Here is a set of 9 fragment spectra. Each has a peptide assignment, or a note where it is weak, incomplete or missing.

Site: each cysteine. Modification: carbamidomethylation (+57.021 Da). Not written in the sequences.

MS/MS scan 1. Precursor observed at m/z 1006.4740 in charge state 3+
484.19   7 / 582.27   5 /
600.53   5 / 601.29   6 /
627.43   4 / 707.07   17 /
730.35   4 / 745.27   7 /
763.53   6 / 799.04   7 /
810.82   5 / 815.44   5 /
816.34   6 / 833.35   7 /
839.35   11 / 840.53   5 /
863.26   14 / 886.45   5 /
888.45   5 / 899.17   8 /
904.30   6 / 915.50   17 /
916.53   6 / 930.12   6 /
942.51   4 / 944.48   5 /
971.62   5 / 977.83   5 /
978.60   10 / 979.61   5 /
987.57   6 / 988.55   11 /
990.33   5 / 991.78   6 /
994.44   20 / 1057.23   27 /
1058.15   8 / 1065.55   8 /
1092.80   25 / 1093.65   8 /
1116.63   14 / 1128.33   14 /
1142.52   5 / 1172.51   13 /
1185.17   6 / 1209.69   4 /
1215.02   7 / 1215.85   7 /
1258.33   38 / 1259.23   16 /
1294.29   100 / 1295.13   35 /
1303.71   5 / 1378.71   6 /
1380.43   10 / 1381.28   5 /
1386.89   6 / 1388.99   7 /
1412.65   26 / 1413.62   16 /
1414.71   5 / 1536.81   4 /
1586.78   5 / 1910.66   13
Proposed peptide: QEEDPYAATGPNFALPDWVPEHYLEK picked at isotope +1 (confidence 90%)
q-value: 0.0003; Observed mass: 3016.400 Da (M+1 peak); Order not shown by the fragments: Q1-E2, E3-D4, T9-F13, P16-V19, P20-K26
Marked peaks:
  915.50 y7+
  1412.65 y11+
  707.07 y11++
  763.53 y12++
  799.04 y13++
  1057.23 y18++
  1092.80 y19++
  1128.33 y20++
  1209.69 y21++
  1258.33 y22++
  839.35 y22+++
  1380.43 y24++
  833.35 b7+
  904.30 b8+
  484.19 b4-H2O+
  745.27 b6-NH3+
  815.44 b7-H2O+
  816.34 b7-NH3+
  886.45 b8-H2O+
  988.55 b9-NH3+
  1142.52 b11-NH3+
  1586.78 b15-H2O+
  916.53 y7+ M+1
  1413.62 y11+ M+1

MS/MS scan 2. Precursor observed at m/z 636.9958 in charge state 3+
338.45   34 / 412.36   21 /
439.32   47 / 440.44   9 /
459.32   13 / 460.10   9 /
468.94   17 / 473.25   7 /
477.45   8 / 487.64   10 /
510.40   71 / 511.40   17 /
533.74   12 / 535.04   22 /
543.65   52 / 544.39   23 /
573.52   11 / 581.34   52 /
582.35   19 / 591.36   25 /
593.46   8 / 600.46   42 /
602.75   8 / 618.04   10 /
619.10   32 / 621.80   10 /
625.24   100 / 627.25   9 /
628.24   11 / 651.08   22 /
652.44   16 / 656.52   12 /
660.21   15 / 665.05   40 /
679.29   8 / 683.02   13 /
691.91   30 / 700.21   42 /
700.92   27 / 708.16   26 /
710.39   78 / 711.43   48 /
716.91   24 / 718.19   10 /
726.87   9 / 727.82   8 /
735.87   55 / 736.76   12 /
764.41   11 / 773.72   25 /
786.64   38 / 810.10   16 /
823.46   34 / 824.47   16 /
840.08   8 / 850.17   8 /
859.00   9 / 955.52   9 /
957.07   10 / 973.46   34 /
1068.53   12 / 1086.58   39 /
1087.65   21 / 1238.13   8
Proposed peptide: EYALNN(deam)GPILIEAATYR (confidence 90%)
Mass error: +1.4 ppm; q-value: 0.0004; Observed mass: 1907.966 Da; Order not shown by the fragments: E1-A3, G7-I9, Y16-R17
Marked peaks:
  439.32 y3+
  510.40 y4+
  581.34 y5+
  710.39 y6+
  823.46 y7+
  412.36 y7++
  468.94 y8++
  602.75 y11++
  660.21 y12++
  716.91 y13++
  773.72 y14++
  591.36 b5+
  973.46 b9+
  1086.58 b10+
  543.65 b10++
  600.46 b11++
  665.05 b12++
  700.21 b13++
  735.87 b14++
  786.64 b15++
  593.46 y11-H2O++
  651.08 y12-H2O++
  459.32 b4-H2O+
  955.52 b9-H2O+
  1068.53 b10-H2O+
  535.04 b10-H2O++
  726.87 b14-H2O++
  859.00 b16-H2O++
  440.44 y3+ M+1
  511.40 y4+ M+1
  582.35 y5+ M+1
  711.43 y6+ M+1
  824.47 y7+ M+1
  1087.65 b10+ M+1

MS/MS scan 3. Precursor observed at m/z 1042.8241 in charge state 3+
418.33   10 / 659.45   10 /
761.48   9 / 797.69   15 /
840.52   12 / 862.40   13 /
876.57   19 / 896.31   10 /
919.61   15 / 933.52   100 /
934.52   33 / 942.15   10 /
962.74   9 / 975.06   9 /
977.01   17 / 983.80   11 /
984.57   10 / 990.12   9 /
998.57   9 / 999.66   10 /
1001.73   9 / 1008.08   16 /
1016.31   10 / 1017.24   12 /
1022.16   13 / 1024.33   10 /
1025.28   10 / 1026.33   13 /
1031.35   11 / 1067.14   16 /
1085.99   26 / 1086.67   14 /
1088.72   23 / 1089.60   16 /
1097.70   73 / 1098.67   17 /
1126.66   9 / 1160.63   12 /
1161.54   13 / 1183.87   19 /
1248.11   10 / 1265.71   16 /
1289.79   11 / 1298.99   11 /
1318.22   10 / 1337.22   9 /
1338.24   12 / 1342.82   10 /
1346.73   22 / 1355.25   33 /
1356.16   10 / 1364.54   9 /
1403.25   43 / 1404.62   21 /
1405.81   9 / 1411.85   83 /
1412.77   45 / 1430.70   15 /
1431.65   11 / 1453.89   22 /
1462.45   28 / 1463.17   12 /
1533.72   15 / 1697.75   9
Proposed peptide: GVDGFHVQN(deam)AQYLYEDENLGDETLITGK (confidence 65%); alternatively GVDGFHVQNAQ(deam)YLYEDENLGDETLITGK (confidence 15%); alternatively GVDGFHVQ(deam)NAQYLYEDENLGDETLITGK (confidence 15%)
These differ only in where the modification sits.
Observed mass: 3125.450 Da
Marked peaks, assuming the first:
  418.33 y4+
  761.48 y7+
  876.57 y8+
  933.52 y9+
  1160.63 y11+
  1404.62 y13+
  1533.72 y14+
  1086.67 y19++
  840.52 b8+
  659.45 b12++
  1430.70 b13+
  797.69 b14++
  919.61 b16++
  983.80 b17++
  1097.70 b19++
  1183.87 b21++
  1248.11 b22++
  1355.25 b24++
  1411.85 b25++
  1462.45 b26++
  975.06 b17-H2O++
  1088.72 b19-H2O++
  1289.79 y12+ or b23-H2O++
  934.52 y9+ M+1
  1405.81 y13+ M+1
  1431.65 b13+ M+1

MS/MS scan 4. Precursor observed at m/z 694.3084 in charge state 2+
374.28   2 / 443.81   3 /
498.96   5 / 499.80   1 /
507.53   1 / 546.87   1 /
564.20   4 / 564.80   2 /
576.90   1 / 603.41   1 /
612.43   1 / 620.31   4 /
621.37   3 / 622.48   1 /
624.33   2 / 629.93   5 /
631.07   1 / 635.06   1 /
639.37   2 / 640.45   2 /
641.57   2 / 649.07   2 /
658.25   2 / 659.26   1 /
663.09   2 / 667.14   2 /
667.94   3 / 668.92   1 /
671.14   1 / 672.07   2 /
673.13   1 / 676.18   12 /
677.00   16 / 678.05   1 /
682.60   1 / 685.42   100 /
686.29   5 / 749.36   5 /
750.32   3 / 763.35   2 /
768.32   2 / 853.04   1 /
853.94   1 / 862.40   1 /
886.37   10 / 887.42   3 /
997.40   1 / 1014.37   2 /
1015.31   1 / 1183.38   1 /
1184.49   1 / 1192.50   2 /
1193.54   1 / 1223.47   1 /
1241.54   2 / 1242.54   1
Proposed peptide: GHDNTVNCDAVGK picked at isotope +1 (confidence 75%)
Observed mass: 1386.602 Da (M+1 peak)
Marked peaks:
  1192.50 y11+
  1193.54 y11+ M+1

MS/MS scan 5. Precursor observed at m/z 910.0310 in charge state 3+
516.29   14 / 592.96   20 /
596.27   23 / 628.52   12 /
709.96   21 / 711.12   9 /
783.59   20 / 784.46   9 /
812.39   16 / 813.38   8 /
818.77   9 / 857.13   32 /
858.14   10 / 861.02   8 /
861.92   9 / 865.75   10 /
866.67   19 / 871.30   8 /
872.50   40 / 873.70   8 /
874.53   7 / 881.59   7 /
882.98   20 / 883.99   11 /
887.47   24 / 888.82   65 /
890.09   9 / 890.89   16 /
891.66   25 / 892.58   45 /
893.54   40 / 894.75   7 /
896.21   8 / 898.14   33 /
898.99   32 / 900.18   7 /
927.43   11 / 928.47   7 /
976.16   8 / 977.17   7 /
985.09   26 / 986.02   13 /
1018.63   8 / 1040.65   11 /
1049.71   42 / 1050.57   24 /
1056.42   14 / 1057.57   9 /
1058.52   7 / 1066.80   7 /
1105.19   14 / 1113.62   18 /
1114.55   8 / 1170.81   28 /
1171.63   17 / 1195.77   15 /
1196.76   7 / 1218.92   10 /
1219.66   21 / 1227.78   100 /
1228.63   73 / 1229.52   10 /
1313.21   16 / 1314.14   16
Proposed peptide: LCNN(deam)QEQQFM(ox)YAKEDTDCCTR (confidence 35%); alternatively LCN(deam)NQEQQFM(ox)YAKEDTDCCTR (confidence 20%); alternatively LCNNQEQQ(deam)FM(ox)YAKEDTDCCTR (confidence 15%); alternatively LCNNQ(deam)EQQFM(ox)YAKEDTDCCTR (confidence 10%)
These differ only in where the modification sits.
Observed mass: 2727.071 Da
Marked peaks, assuming the first:
  596.27 y4+
  812.39 y6+
  927.43 y7+
  1056.42 y8+
  592.96 y9++
  628.52 y10++
  709.96 y11++
  783.59 y12++
  857.13 y13++
  985.09 y15++
  1049.71 y16++
  1113.62 y17++
  872.50 y20+++
  976.16 y15-H2O++
  871.30 b7-NH3+
  892.58 b14-H2O++
  813.38 y6+ M+1
  928.47 y7+ M+1
  1057.57 y8+ M+1

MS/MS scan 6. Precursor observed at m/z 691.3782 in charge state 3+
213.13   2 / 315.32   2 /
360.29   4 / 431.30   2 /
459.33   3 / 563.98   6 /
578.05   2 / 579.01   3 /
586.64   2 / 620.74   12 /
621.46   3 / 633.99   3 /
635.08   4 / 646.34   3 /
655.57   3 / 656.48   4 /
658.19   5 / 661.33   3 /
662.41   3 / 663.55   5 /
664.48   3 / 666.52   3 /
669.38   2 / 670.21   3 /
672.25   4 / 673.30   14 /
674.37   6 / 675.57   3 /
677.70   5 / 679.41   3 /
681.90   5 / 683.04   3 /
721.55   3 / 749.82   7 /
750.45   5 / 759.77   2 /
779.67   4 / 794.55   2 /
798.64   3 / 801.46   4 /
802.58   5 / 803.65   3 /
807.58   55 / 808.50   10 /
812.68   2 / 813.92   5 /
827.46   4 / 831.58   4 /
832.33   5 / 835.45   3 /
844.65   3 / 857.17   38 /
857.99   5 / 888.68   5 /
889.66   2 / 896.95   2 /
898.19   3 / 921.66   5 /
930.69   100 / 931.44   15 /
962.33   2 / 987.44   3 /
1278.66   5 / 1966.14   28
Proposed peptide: VLFVN(deam)GSIDPWHFLSVLK (confidence 90%)
Mass error: -0.7 ppm; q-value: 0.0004; Observed mass: 2071.113 Da; Order not shown by the fragments: V1-L2, S7-I8, P10-L14, S15-K18
Marked peaks:
  563.98 y9++
  621.46 y10++
  721.55 y12++
  749.82 y13++
  807.58 y14++
  857.17 y15++
  930.69 y16++
  620.74 y16+++
  213.13 b2+
  360.29 b3+
  459.33 b4+
  831.58 b8+
  813.92 b14++
  431.30 a4+

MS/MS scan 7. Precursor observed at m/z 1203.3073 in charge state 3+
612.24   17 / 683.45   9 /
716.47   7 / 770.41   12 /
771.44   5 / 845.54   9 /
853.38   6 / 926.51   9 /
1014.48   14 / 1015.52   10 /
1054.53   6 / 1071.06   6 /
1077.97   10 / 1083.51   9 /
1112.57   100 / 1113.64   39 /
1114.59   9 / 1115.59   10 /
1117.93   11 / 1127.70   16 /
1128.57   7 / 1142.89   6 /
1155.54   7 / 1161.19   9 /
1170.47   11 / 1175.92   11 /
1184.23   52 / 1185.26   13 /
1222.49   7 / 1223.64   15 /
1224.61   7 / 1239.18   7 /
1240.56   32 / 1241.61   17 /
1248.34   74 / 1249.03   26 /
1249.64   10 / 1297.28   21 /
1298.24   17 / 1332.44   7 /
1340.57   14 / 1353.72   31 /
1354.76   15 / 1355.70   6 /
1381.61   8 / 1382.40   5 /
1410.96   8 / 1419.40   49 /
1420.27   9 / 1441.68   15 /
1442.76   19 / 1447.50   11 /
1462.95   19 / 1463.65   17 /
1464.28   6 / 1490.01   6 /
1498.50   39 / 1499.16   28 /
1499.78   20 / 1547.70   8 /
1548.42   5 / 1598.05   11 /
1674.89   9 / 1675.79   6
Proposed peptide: YVIHVASPFPTQTPKEESELIQPAVEGTQAVLK picked at isotope +1 (confidence 85%)
Observed mass: 3606.900 Da (M+1 peak); Order not shown by the fragments: Y1-V2, I3-H4, P8-F9, T11-Q12, P14-E19, G27-K33
Marked peaks:
  716.47 y7+
  845.54 y8+
  1015.52 y10+
  1112.57 y11+
  1240.56 y12+
  1353.72 y13+
  1249.03 y23++
  1297.28 y24++
  1419.40 y26++
  1462.95 y27++
  1498.50 y28++
  1547.70 y29++
  1115.59 y31+++
  612.24 b5+
  683.45 b6+
  770.41 b7+
  1014.48 b9+
  1340.57 b12+
  1441.68 b13+
  1071.06 b19++
  1127.70 b20++
  1184.23 b21++
  1248.34 b22++
  1332.44 b24++
  1381.61 b25++
  926.51 y9-H2O+
  1223.64 y12-NH3+
  1239.18 b22-H2O++
  771.44 b7+ M+1
  1113.64 y11+ M+1
  1224.61 y12-NH3+ M+1
  1241.61 y12+ M+1
  1354.76 y13+ M+1

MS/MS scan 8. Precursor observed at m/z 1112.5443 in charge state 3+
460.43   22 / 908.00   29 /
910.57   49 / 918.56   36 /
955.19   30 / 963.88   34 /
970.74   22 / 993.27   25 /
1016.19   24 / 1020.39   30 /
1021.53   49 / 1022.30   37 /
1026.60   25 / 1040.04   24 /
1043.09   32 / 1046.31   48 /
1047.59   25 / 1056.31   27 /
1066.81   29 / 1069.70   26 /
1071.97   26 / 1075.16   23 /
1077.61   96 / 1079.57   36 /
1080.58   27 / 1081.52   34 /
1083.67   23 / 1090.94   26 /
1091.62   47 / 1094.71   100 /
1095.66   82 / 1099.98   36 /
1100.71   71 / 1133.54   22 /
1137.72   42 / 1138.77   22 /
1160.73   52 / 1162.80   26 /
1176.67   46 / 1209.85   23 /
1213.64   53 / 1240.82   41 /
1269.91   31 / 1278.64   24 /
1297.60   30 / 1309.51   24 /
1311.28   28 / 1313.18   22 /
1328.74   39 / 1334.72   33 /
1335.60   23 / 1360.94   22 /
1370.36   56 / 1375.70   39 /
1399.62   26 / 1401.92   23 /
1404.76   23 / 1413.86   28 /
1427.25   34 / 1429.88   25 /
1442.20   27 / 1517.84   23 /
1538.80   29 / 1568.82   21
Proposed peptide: AEPVLSALENLNTSQTEYSQNQTDLESLLK (confidence 90%)
Mass error: -9.2 ppm; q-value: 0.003; Observed mass: 3334.611 Da; Order not shown by the fragments: A1-L5, L8-E9, N10-L11, T13-E17, S19-Q20, N21-Q22, T23-E26, S27-K30
Marked peaks:
  460.43 y4+
  918.56 y8+
  1160.73 y10+
  1375.70 y12+
  1538.80 y13+
  1043.09 y18++
  1099.98 y19++
  1213.64 y21++
  1334.72 y23++
  1370.36 y24++
  1413.86 y25++
  910.57 b9+
  1137.72 b11+
  1209.85 b22++
  1404.76 y25-H2O++
  1079.57 b20-H2O++
  1429.88 b26-H2O++
  1138.77 b11+ M+1

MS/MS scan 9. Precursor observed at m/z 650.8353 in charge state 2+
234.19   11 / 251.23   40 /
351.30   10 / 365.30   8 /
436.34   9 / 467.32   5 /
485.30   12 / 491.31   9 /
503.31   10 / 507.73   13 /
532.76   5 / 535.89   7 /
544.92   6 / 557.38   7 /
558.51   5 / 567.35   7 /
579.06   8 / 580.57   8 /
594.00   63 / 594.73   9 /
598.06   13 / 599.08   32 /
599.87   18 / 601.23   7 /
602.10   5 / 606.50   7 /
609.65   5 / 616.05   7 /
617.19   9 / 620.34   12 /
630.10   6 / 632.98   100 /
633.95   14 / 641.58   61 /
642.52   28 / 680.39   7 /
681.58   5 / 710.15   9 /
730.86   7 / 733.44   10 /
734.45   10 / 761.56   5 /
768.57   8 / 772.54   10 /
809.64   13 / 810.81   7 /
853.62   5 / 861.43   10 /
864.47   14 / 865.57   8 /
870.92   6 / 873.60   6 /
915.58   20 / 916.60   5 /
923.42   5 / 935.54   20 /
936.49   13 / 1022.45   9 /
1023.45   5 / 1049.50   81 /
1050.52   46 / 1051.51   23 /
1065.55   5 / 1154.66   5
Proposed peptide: LHNAMLENVMK picked at isotope +1 (confidence 99%)
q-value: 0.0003; Observed mass: 1299.656 Da (M+1 peak); Order not shown by the fragments: M10-K11
Marked peaks:
  491.31 y4+
  620.34 y5+
  733.44 y6+
  864.47 y7+
  935.54 y8+
  1049.50 y9+
  594.00 y10++
  251.23 b2+
  365.30 b3+
  436.34 b4+
  567.35 b5+
  680.39 b6+
  923.42 b8+
  1022.45 b9+
  234.19 b2-NH3+
  641.58 precursor-H2O++
  865.57 y7+ M+1
  936.49 y8+ M+1
  1023.45 b9+ M+1
  1050.52 y9+ M+1

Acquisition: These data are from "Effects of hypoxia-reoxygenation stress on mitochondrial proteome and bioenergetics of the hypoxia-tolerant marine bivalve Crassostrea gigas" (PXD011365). Sample source (organism): Magallana gigas. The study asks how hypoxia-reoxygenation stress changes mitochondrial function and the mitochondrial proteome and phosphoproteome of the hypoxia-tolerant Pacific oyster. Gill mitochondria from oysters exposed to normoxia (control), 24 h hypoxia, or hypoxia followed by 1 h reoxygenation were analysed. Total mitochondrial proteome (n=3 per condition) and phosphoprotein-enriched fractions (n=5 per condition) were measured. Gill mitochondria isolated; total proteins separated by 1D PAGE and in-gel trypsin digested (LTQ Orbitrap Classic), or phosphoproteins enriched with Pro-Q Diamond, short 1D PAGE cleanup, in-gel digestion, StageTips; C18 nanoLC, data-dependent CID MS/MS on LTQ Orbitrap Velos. Protease: trypsin. Fragment tolerance: 0.5 m/z.